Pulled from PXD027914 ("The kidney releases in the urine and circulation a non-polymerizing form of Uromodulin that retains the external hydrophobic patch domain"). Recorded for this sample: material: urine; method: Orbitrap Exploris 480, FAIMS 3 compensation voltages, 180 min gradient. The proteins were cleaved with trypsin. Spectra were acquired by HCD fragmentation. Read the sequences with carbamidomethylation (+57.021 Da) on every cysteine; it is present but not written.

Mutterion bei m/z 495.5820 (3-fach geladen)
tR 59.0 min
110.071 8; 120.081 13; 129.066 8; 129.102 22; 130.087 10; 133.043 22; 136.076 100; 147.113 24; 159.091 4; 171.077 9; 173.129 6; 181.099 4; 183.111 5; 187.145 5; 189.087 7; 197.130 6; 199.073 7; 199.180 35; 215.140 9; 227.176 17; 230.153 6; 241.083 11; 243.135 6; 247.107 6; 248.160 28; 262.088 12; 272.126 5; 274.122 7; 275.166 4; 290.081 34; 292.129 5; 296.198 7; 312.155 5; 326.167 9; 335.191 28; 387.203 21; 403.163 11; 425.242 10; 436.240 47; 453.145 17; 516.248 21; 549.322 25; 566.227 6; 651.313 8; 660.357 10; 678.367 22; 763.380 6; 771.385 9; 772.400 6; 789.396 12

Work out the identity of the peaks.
{"y1-18": 129.102, "y1-17": 130.087, "imm. C(cam)": 133.043, "imm. Y": 136.076, "y1": 147.113, "internal TS-18": 171.077, "internal LT-28": 187.145, "internal TS": 189.087, "internal LT-18": 197.130, "a2": 199.180, "internal LT": 215.140, "b2": 227.176, "y2-18": 230.153, "internal EL": 243.135, "y2": 248.160, "internal CE-28": 262.088, "internal LC": 274.122, "y5^2+": 275.166, "internal CE": 290.081, "internal YQ": 292.129, "y3": 335.191, "b3": 387.203, "internal LCE": 403.163, "y4": 436.240, "internal CEY": 453.145, "b4": 516.248, "y5": 549.322, "internal LCEY": 566.227, "y6-18": 660.357, "y6": 678.367, "y7-17": 789.396}

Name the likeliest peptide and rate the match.
1) LLCEYQELTSTK - 99%

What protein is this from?
Keratin, type II cytoskeletal 78 (KRT78, Q8N1N4), residues 392 to 403.

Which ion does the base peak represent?
m/z 136.076 is labelled imm. Y, which refers to the immonium ion of tyrosine.